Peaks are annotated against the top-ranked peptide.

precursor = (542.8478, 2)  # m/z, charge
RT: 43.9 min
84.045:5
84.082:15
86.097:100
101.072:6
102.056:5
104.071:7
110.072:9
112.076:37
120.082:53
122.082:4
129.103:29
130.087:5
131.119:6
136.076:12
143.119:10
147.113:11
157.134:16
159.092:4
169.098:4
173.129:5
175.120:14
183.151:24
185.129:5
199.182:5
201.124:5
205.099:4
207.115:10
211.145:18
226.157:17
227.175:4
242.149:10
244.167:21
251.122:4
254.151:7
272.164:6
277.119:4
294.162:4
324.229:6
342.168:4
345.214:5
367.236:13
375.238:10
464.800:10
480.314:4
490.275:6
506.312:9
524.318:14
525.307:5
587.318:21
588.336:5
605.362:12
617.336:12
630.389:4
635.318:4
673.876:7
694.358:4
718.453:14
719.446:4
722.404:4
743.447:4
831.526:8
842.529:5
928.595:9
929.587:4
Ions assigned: 84.08 [Imm-K-NH3], 86.10 [Imm-L/I], 120.08 [Imm-F], 129.10 [a1], 130.09 [y1-NH3], 147.11 [y1], 183.15 [int. PL-CO], 199.18 [int. LI-CO], 211.15 [int. PL], 226.16 [a2], 227.18 [int. LI], 244.17 [y2], 254.15 [b2], 324.23 [int. PLI], 345.21 [y3], 367.24 [b3], 464.80 [y8²⁺], 480.31 [b4], 588.34 [y5-NH3], 605.36 [y5], 718.45 [y6], 928.60 [y8]
Sequence: K[+27.9949]PLIIFTPK, probability 0.90
Modifications: formylation on K1
Monoisotopic mass: 1083.6692 Da
Precursor mass error: +10.9 ppm
Matched intensity: 54%
Neutral mass: 1083.681 Da

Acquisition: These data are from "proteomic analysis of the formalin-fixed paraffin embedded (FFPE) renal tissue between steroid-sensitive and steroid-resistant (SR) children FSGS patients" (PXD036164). Sample species: Homo sapiens. Experimental condition: material: kidney biopsy, formalin-fixed paraffin-embedded; clinical group: focal segmental glomerulosclerosis (children). Digestion was done with trypsin. Fragmentation: HCD; instrument: Q Exactive HF.